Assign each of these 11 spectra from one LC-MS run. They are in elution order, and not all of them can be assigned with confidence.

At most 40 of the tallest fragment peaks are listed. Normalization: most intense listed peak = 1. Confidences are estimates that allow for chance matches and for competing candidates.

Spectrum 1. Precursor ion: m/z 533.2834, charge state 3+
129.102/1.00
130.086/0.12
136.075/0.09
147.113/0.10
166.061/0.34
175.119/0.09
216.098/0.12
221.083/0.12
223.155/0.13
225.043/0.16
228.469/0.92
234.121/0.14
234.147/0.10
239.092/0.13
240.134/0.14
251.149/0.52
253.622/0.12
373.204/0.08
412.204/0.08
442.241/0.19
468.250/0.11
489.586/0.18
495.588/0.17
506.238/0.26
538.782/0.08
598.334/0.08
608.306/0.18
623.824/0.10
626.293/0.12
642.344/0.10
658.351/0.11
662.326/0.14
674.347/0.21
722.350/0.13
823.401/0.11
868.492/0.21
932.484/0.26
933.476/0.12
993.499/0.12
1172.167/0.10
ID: IHTGEKPLNGIGM[Oxidation]SK
How sure: almost certain
Matched intensity: 45%
Measured neutral mass: 1596.828 Da
Peak labels:
129.102/1.00 = y1-H2O
130.086/0.12 = y1-NH3
136.075/0.09 = n/a
147.113/0.10 = y1
166.061/0.34 = n/a
175.119/0.09 = n/a
216.098/0.12 = n/a
221.083/0.12 = n/a
223.155/0.13 = a2
225.043/0.16 = n/a
228.469/0.92 = n/a
234.121/0.14 = n/a
234.147/0.10 = y2
239.092/0.13 = n/a
240.134/0.14 = n/a
251.149/0.52 = b2
253.622/0.12 = n/a
373.204/0.08 = b7-H2O 2+
412.204/0.08 = n/a
442.241/0.19 = n/a
468.250/0.11 = n/a
489.586/0.18 = n/a
495.588/0.17 = y14 3+
506.238/0.26 = n/a
538.782/0.08 = n/a
598.334/0.08 = n/a
608.306/0.18 = y6
623.824/0.10 = y12 2+
626.293/0.12 = n/a
642.344/0.10 = n/a
658.351/0.11 = y7-CH4SO
662.326/0.14 = n/a
674.347/0.21 = y13 2+
722.350/0.13 = y7
823.401/0.11 = n/a
868.492/0.21 = y9-CH4SO
932.484/0.26 = y9
933.476/0.12 = n/a
993.499/0.12 = n/a
1172.167/0.10 = n/a

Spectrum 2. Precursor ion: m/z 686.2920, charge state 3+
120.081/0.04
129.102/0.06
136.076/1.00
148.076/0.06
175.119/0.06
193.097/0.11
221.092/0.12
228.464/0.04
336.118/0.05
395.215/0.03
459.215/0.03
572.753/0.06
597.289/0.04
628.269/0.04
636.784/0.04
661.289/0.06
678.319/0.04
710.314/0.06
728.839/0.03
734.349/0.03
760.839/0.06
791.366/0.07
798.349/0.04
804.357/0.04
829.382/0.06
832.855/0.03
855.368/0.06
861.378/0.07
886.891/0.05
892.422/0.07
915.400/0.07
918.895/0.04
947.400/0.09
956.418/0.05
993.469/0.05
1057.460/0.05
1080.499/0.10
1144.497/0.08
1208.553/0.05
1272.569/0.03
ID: YGDGGSTFQSTTGHCVHM[Oxidation]R
How sure: almost certain
Matched intensity: 93%
Measured neutral mass: 2055.854 Da
Peak labels:
120.081/0.04 = imm. F
129.102/0.06 = n/a
136.076/1.00 = imm. Y
148.076/0.06 = n/a
175.119/0.06 = y1
193.097/0.11 = a2
221.092/0.12 = b2
228.464/0.04 = n/a
336.118/0.05 = b3
395.215/0.03 = y3-CH4SO
459.215/0.03 = y3
572.753/0.06 = y10 2+
597.289/0.04 = y5-CH4SO
628.269/0.04 = y11-NH3 2+
636.784/0.04 = y11 2+
661.289/0.06 = y5
678.319/0.04 = y12-CH4SO 2+
710.314/0.06 = y12 2+
728.839/0.03 = y13-CH4SO 2+
734.349/0.03 = y6-CH4SO
760.839/0.06 = y13 2+
791.366/0.07 = n/a
798.349/0.04 = y6
804.357/0.04 = y14 2+
829.382/0.06 = y16-CH4SO 2+
832.855/0.03 = y15 2+
855.368/0.06 = y7
861.378/0.07 = y16 2+
886.891/0.05 = y17-CH4SO 2+
892.422/0.07 = y8-CH4SO
915.400/0.07 = y18-CH4SO 2+
918.895/0.04 = y17 2+
947.400/0.09 = y18 2+
956.418/0.05 = y8
993.469/0.05 = y9-CH4SO
1057.460/0.05 = y9
1080.499/0.10 = y10-CH4SO
1144.497/0.08 = y10
1208.553/0.05 = y11-CH4SO
1272.569/0.03 = y11

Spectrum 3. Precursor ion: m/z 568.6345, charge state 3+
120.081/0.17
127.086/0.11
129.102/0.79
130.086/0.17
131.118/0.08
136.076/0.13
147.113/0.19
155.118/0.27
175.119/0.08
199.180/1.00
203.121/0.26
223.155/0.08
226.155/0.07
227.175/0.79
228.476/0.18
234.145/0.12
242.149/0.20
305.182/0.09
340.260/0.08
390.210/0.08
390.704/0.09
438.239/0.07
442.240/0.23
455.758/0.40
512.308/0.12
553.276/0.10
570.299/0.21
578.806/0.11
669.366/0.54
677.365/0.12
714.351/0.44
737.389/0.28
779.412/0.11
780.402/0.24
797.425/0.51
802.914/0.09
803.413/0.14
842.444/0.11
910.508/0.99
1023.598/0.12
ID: VMGFLADKKPEQGQR
How sure: highly likely
Matched intensity: 19%
Measured neutral mass: 1702.882 Da
Peak labels:
120.081/0.17 = imm. F
127.086/0.11 = n/a
129.102/0.79 = n/a
130.086/0.17 = n/a
131.118/0.08 = n/a
136.076/0.13 = n/a
147.113/0.19 = n/a
155.118/0.27 = n/a
175.119/0.08 = y1
199.180/1.00 = n/a
203.121/0.26 = a2
223.155/0.08 = n/a
226.155/0.07 = n/a
227.175/0.79 = n/a
228.476/0.18 = n/a
234.145/0.12 = n/a
242.149/0.20 = n/a
305.182/0.09 = n/a
340.260/0.08 = n/a
390.210/0.08 = n/a
390.704/0.09 = n/a
438.239/0.07 = n/a
442.240/0.23 = n/a
455.758/0.40 = n/a
512.308/0.12 = n/a
553.276/0.10 = n/a
570.299/0.21 = y10-NH3 2+
578.806/0.11 = y10 2+
669.366/0.54 = n/a
677.365/0.12 = n/a
714.351/0.44 = y6
737.389/0.28 = y13 2+
779.412/0.11 = n/a
780.402/0.24 = n/a
797.425/0.51 = n/a
802.914/0.09 = y14 2+
803.413/0.14 = y14 2+ M+1
842.444/0.11 = y7
910.508/0.99 = n/a
1023.598/0.12 = n/a

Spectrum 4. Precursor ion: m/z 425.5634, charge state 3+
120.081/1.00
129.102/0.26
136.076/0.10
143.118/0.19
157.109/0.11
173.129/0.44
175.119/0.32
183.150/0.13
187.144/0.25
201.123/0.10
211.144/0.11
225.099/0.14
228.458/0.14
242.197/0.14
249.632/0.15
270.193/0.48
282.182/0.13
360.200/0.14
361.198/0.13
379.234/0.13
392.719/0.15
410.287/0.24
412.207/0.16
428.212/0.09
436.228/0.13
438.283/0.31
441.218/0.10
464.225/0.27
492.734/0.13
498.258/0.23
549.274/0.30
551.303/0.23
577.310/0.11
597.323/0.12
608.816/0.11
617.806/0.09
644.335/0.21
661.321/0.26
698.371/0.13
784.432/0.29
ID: RGSYLTVHWR
How sure: almost certain
Matched intensity: 22%
Measured neutral mass: 1273.668 Da
Peak labels:
120.081/1.00 = n/a
129.102/0.26 = n/a
136.076/0.10 = imm. Y
143.118/0.19 = n/a
157.109/0.11 = y1-H2O
173.129/0.44 = n/a
175.119/0.32 = y1
183.150/0.13 = n/a
187.144/0.25 = n/a
201.123/0.10 = n/a
211.144/0.11 = n/a
225.099/0.14 = n/a
228.458/0.14 = n/a
242.197/0.14 = n/a
249.632/0.15 = y3 2+
270.193/0.48 = n/a
282.182/0.13 = n/a
360.200/0.14 = n/a
361.198/0.13 = y2
379.234/0.13 = n/a
392.719/0.15 = n/a
410.287/0.24 = n/a
412.207/0.16 = n/a
428.212/0.09 = n/a
436.228/0.13 = a4
438.283/0.31 = n/a
441.218/0.10 = n/a
464.225/0.27 = b4
492.734/0.13 = n/a
498.258/0.23 = y3
549.274/0.30 = n/a
551.303/0.23 = n/a
577.310/0.11 = b5
597.323/0.12 = y4
608.816/0.11 = n/a
617.806/0.09 = n/a
644.335/0.21 = n/a
661.321/0.26 = n/a
698.371/0.13 = y5
784.432/0.29 = n/a

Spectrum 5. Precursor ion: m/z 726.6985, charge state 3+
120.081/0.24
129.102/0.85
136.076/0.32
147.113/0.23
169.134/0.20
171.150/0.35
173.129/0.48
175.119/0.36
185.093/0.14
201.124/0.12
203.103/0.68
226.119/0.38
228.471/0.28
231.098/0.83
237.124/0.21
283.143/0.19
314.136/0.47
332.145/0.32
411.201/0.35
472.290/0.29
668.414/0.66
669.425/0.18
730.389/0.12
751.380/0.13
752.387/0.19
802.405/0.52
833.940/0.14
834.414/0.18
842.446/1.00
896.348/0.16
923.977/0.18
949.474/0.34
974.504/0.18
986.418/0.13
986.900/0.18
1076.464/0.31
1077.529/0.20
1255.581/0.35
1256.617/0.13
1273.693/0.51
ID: TETYPQGQPVKFPANANSTK
How sure: highly likely
Matched intensity: 60%
Measured neutral mass: 2177.074 Da
Peak labels:
120.081/0.24 = imm. F
129.102/0.85 = y1-H2O
136.076/0.32 = imm. Y
147.113/0.23 = y1
169.134/0.20 = n/a
171.150/0.35 = n/a
173.129/0.48 = n/a
175.119/0.36 = n/a
185.093/0.14 = n/a
201.124/0.12 = n/a
203.103/0.68 = a2
226.119/0.38 = int. PQ
228.471/0.28 = n/a
231.098/0.83 = b2
237.124/0.21 = n/a
283.143/0.19 = int. PQG
314.136/0.47 = b3-H2O
332.145/0.32 = b3
411.201/0.35 = int. PQGQ
472.290/0.29 = int. PVKF
668.414/0.66 = n/a
669.425/0.18 = n/a
730.389/0.12 = n/a
751.380/0.13 = n/a
752.387/0.19 = n/a
802.405/0.52 = y8
833.940/0.14 = n/a
834.414/0.18 = n/a
842.446/1.00 = y16 2+
896.348/0.16 = n/a
923.977/0.18 = y17 2+
949.474/0.34 = y9
974.504/0.18 = y18 2+
986.418/0.13 = n/a
986.900/0.18 = n/a
1076.464/0.31 = n/a
1077.529/0.20 = n/a
1255.581/0.35 = n/a
1256.617/0.13 = n/a
1273.693/0.51 = y12

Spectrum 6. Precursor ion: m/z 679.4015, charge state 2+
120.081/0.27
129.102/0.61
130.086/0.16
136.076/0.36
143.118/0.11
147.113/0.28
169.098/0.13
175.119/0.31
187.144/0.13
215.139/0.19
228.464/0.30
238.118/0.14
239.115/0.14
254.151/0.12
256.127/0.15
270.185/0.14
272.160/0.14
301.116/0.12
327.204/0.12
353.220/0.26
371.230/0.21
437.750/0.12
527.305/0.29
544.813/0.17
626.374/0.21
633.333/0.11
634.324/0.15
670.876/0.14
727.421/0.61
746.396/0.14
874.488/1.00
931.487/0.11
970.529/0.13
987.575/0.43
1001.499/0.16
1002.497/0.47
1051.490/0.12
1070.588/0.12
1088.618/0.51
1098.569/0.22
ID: VGITLFTVSHRK
How sure: almost certain
Matched intensity: 61%
Measured neutral mass: 1356.788 Da
Peak labels:
120.081/0.27 = imm. F
129.102/0.61 = a2
130.086/0.16 = y1-NH3
136.076/0.36 = n/a
143.118/0.11 = n/a
147.113/0.28 = y1
169.098/0.13 = n/a
175.119/0.31 = n/a
187.144/0.13 = int. IT-CO
215.139/0.19 = int. IT
228.464/0.30 = n/a
238.118/0.14 = n/a
239.115/0.14 = n/a
254.151/0.12 = int. GIT-H2O
256.127/0.15 = n/a
270.185/0.14 = b3
272.160/0.14 = int. GIT
301.116/0.12 = n/a
327.204/0.12 = n/a
353.220/0.26 = b4-H2O
371.230/0.21 = b4
437.750/0.12 = y7 2+
527.305/0.29 = y4
544.813/0.17 = y9 2+
626.374/0.21 = y5
633.333/0.11 = n/a
634.324/0.15 = n/a
670.876/0.14 = n/a
727.421/0.61 = y6
746.396/0.14 = n/a
874.488/1.00 = y7
931.487/0.11 = n/a
970.529/0.13 = n/a
987.575/0.43 = y8
1001.499/0.16 = n/a
1002.497/0.47 = n/a
1051.490/0.12 = n/a
1070.588/0.12 = n/a
1088.618/0.51 = y9
1098.569/0.22 = n/a

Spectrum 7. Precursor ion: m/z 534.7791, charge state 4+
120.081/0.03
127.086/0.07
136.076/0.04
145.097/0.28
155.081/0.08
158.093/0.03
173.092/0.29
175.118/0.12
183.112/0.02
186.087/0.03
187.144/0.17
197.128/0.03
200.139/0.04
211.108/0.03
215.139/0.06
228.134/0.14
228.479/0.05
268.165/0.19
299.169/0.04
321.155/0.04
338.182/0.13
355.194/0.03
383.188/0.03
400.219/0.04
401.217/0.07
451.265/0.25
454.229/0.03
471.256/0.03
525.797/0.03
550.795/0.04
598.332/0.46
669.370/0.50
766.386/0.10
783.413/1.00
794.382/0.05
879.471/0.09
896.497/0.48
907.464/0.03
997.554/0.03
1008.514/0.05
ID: GTVIHEVHVQMQELSLGMK
How sure: about even
Measured neutral mass: 2135.087 Da
Peak labels:
120.081/0.03 = n/a
127.086/0.07 = n/a
136.076/0.04 = n/a
145.097/0.28 = n/a
155.081/0.08 = n/a
158.093/0.03 = n/a
173.092/0.29 = n/a
175.118/0.12 = n/a
183.112/0.02 = n/a
186.087/0.03 = n/a
187.144/0.17 = n/a
197.128/0.03 = n/a
200.139/0.04 = n/a
211.108/0.03 = n/a
215.139/0.06 = n/a
228.134/0.14 = n/a
228.479/0.05 = n/a
268.165/0.19 = n/a
299.169/0.04 = n/a
321.155/0.04 = n/a
338.182/0.13 = n/a
355.194/0.03 = n/a
383.188/0.03 = n/a
400.219/0.04 = n/a
401.217/0.07 = n/a
451.265/0.25 = n/a
454.229/0.03 = n/a
471.256/0.03 = n/a
525.797/0.03 = n/a
550.795/0.04 = b10 2+
598.332/0.46 = n/a
669.370/0.50 = n/a
766.386/0.10 = n/a
783.413/1.00 = n/a
794.382/0.05 = n/a
879.471/0.09 = n/a
896.497/0.48 = n/a
907.464/0.03 = n/a
997.554/0.03 = n/a
1008.514/0.05 = n/a
Likely also present: ATLNAFLYR (2+, m/z 534.79): 173.092 is b2, 175.118 is y1, 338.182 is y2, 400.219 is b4, 451.265 is y3, 471.256 is b5, 598.332 is y4, 669.370 is y5, 783.413 is y6, 896.497 is y7

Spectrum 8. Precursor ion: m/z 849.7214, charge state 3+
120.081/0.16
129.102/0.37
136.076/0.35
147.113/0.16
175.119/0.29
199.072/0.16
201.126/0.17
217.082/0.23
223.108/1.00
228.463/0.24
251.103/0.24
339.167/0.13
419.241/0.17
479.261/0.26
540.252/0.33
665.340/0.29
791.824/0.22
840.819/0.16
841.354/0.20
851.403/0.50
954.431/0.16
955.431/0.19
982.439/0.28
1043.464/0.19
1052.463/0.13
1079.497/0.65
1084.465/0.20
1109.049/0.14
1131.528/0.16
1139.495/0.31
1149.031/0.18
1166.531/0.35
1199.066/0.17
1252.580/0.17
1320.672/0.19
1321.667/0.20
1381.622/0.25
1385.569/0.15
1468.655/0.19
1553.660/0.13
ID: SYSEVSRNESLESPMGEWGFQK
How sure: almost certain
Matched intensity: 65%
Measured neutral mass: 2546.142 Da
Peak labels:
120.081/0.16 = imm. F
129.102/0.37 = y1-H2O
136.076/0.35 = imm. Y
147.113/0.16 = y1
175.119/0.29 = n/a
199.072/0.16 = int. SE-H2O
201.126/0.17 = n/a
217.082/0.23 = int. SE
223.108/1.00 = a2
228.463/0.24 = n/a
251.103/0.24 = b2
339.167/0.13 = n/a
419.241/0.17 = n/a
479.261/0.26 = y4
540.252/0.33 = y9 2+
665.340/0.29 = y5
791.824/0.22 = n/a
840.819/0.16 = n/a
841.354/0.20 = n/a
851.403/0.50 = y7
954.431/0.16 = n/a
955.431/0.19 = n/a
982.439/0.28 = y8
1043.464/0.19 = n/a
1052.463/0.13 = b9
1079.497/0.65 = y9
1084.465/0.20 = n/a
1109.049/0.14 = n/a
1131.528/0.16 = n/a
1139.495/0.31 = b10
1149.031/0.18 = y20 2+
1166.531/0.35 = y10
1199.066/0.17 = n/a
1252.580/0.17 = b11
1320.672/0.19 = n/a
1321.667/0.20 = n/a
1381.622/0.25 = b12
1385.569/0.15 = n/a
1468.655/0.19 = b13
1553.660/0.13 = n/a

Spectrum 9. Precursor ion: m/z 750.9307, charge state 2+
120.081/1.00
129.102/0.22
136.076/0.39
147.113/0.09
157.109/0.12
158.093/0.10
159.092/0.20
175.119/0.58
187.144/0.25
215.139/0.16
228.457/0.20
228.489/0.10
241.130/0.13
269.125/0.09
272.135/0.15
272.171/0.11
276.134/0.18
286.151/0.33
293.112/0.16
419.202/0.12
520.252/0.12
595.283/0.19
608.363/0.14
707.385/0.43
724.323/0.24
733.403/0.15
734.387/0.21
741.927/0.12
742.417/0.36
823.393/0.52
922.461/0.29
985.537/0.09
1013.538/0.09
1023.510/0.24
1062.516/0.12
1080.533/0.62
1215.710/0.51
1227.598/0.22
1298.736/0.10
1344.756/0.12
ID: REPPSLLGYLSLR
How sure: highly likely
Matched intensity: 31%
Measured neutral mass: 1499.847 Da
Peak labels:
120.081/1.00 = n/a
129.102/0.22 = n/a
136.076/0.39 = imm. Y
147.113/0.09 = n/a
157.109/0.12 = y1-H2O
158.093/0.10 = y1-NH3
159.092/0.20 = n/a
175.119/0.58 = y1
187.144/0.25 = n/a
215.139/0.16 = n/a
228.457/0.20 = n/a
228.489/0.10 = n/a
241.130/0.13 = n/a
269.125/0.09 = b2-NH3
272.135/0.15 = n/a
272.171/0.11 = n/a
276.134/0.18 = n/a
286.151/0.33 = b2
293.112/0.16 = n/a
419.202/0.12 = n/a
520.252/0.12 = n/a
595.283/0.19 = n/a
608.363/0.14 = y11 2+
707.385/0.43 = n/a
724.323/0.24 = n/a
733.403/0.15 = n/a
734.387/0.21 = n/a
741.927/0.12 = p-H2O 2+
742.417/0.36 = p-NH3 2+
823.393/0.52 = n/a
922.461/0.29 = n/a
985.537/0.09 = n/a
1013.538/0.09 = b9
1023.510/0.24 = n/a
1062.516/0.12 = n/a
1080.533/0.62 = n/a
1215.710/0.51 = y11
1227.598/0.22 = n/a
1298.736/0.10 = n/a
1344.756/0.12 = y12
Likely also present: AGFFGTVVEYGAER (2+, m/z 751.87): 276.134 is b3, 595.283 is y5, 724.323 is y6, 823.393 is y7, 922.461 is y8, 1023.510 is y9, 1080.533 is y10, 1227.598 is y11

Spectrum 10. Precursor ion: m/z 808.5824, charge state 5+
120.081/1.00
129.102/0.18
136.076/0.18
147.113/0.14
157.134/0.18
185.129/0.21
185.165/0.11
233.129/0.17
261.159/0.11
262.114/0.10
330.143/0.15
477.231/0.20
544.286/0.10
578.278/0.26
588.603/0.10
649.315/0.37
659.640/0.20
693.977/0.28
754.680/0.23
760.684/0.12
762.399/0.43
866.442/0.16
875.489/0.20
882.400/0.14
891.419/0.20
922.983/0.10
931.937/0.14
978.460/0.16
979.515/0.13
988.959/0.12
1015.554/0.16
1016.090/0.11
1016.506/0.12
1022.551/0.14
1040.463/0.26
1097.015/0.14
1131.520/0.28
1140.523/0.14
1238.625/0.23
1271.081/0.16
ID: SNNTSKPSHSVDAHTAEVNCLSFNPYSEFILATGSADK
How sure: highly likely
Matched intensity: 73%
Measured neutral mass: 4037.876 Da
Peak labels:
120.081/1.00 = imm. F
129.102/0.18 = y1-H2O
136.076/0.18 = imm. Y
147.113/0.14 = y1
157.134/0.18 = int. LA-CO
185.129/0.21 = int. LA
185.165/0.11 = n/a
233.129/0.17 = n/a
261.159/0.11 = int. FI
262.114/0.10 = n/a
330.143/0.15 = int. NNT
477.231/0.20 = y5
544.286/0.10 = n/a
578.278/0.26 = y6
588.603/0.10 = b17 3+
649.315/0.37 = y7
659.640/0.20 = b19 3+
693.977/0.28 = b20 3+
754.680/0.23 = n/a
760.684/0.12 = b22 3+
762.399/0.43 = y8
866.442/0.16 = n/a
875.489/0.20 = y9
882.400/0.14 = b17 2+
891.419/0.20 = n/a
922.983/0.10 = n/a
931.937/0.14 = b18 2+
978.460/0.16 = n/a
979.515/0.13 = n/a
988.959/0.12 = b19 2+
1015.554/0.16 = n/a
1016.090/0.11 = n/a
1016.506/0.12 = n/a
1022.551/0.14 = y10
1040.463/0.26 = n/a
1097.015/0.14 = b21 2+
1131.520/0.28 = b22-H2O 2+
1140.523/0.14 = b22 2+
1238.625/0.23 = y12
1271.081/0.16 = b24 2+

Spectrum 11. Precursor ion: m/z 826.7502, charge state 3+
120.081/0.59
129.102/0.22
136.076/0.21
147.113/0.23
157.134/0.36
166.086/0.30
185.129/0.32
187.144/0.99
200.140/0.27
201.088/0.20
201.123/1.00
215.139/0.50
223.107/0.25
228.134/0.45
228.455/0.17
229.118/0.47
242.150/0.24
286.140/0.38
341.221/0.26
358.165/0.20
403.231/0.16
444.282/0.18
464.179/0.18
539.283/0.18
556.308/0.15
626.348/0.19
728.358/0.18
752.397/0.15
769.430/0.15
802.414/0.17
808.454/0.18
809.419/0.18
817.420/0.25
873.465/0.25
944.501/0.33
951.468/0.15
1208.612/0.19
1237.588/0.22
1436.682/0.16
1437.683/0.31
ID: LANSGINVM[Oxidation]QVADLQSINISGNGF
How sure: about even
Measured neutral mass: 2477.229 Da
Peak labels:
120.081/0.59 = imm. F
129.102/0.22 = n/a
136.076/0.21 = n/a
147.113/0.23 = n/a
157.134/0.36 = a2
166.086/0.30 = y1
185.129/0.32 = b2
187.144/0.99 = n/a
200.140/0.27 = n/a
201.088/0.20 = n/a
201.123/1.00 = n/a
215.139/0.50 = n/a
223.107/0.25 = y2
228.134/0.45 = n/a
228.455/0.17 = n/a
229.118/0.47 = n/a
242.150/0.24 = n/a
286.140/0.38 = int. VAD
341.221/0.26 = int. INI
358.165/0.20 = n/a
403.231/0.16 = n/a
444.282/0.18 = n/a
464.179/0.18 = y5-NH3
539.283/0.18 = b6-NH3
556.308/0.15 = b6
626.348/0.19 = n/a
728.358/0.18 = n/a
752.397/0.15 = b8-NH3
769.430/0.15 = b8
802.414/0.17 = n/a
808.454/0.18 = n/a
809.419/0.18 = n/a
817.420/0.25 = n/a
873.465/0.25 = n/a
944.501/0.33 = n/a
951.468/0.15 = n/a
1208.612/0.19 = n/a
1237.588/0.22 = n/a
1436.682/0.16 = n/a
1437.683/0.31 = n/a

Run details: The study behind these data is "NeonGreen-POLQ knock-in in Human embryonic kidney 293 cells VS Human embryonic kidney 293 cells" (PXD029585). Source species: Homo sapiens. Sample details: strain: HEK-293T; material: nuclear extract; extract: mNeonGreen-Trap immunoprecipitation. Protease used: trypsin. Peptides were fragmented with HCD and the spectra were recorded on Orbitrap Exploris 480.